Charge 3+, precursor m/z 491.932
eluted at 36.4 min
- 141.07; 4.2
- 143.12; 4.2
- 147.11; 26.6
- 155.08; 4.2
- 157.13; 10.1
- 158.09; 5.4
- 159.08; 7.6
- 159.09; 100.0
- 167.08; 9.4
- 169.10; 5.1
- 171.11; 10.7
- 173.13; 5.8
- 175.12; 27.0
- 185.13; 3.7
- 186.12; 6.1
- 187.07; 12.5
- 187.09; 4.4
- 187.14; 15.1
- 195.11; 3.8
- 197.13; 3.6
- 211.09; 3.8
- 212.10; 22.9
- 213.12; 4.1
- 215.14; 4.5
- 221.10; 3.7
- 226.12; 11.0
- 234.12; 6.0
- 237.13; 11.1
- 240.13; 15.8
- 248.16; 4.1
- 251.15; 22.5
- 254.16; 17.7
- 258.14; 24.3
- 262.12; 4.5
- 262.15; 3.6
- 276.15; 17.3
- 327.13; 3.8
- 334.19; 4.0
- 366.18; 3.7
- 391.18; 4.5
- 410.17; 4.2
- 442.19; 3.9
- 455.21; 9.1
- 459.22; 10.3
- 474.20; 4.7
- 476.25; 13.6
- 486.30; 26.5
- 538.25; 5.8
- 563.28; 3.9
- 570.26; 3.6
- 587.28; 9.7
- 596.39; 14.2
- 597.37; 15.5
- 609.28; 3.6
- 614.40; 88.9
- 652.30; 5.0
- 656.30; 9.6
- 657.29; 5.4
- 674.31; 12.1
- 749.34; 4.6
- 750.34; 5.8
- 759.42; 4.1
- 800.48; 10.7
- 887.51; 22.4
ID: KGESGQSWPRLTK
Assignment confidence: 99%
Close rivals: none in contention
Modifications: none
Calculated monoisotopic mass: 1472.7736 Da
Matched intensity: 54%
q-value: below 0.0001
Measured neutral mass: 1472.774 Da
Order not shown by the fragments: K1-G2, E3-G5, P9-L11
Fragment matches: 147.11 -> y1, 159.08 -> int(GE-CO), 159.09 -> immonium W, 169.10 -> b2-NH3, 186.12 -> b2, 187.07 -> int(GE), 187.14 -> int(LT-CO), 197.13 -> int(LT-H2O), 215.14 -> int(LT), 248.16 -> y2, 254.16 -> int(PR), 442.19 -> b5-NH3, 459.22 -> b5, 570.26 -> b6-NH3, 587.28 -> b6, 596.39 -> y5-H2O, 597.37 -> y5-NH3, 614.40 -> y5, 656.30 -> b7-H2O, 657.29 -> b7-NH3, 674.31 -> b7, 800.48 -> y6, 887.51 -> y7

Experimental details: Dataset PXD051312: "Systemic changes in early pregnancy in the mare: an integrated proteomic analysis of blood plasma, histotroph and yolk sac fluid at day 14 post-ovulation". Sample organism: Equus caballus. Plasma lysed in Na2CO3 with inhibitors, sonicated, urea/thiourea denatured, reduced (DTT), alkylated (iodoacetamide), Lys-C/trypsin digested, lipids precipitated with formic acid, desalted; processed in batches of 12; LC-MS/MS on Orbitrap (Exactive Plus / Exploris 480). The enzyme used for digestion was trypsin. Fragmentation type: HCD.